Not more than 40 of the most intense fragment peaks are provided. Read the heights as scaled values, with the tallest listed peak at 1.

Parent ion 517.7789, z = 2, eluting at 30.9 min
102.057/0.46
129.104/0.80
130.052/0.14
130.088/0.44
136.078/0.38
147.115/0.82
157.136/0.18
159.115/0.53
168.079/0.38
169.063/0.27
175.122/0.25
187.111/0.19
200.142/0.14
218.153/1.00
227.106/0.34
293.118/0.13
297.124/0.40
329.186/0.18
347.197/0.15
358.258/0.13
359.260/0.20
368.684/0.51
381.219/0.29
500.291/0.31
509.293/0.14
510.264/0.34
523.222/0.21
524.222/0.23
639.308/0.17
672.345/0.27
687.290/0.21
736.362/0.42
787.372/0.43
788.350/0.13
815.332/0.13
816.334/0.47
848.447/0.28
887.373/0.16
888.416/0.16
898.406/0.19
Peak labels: none made
Interpretation: unknown
Precursor neutral mass: 1033.543 Da

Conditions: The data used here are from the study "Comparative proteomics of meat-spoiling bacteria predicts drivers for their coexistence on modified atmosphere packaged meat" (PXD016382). Conditions of this sample: material: bacterial cells; medium: meat simulation medium; time: exponential growth phase. Protease for the digest: trypsin. Acquisition: HCD on Q Exactive HF-X.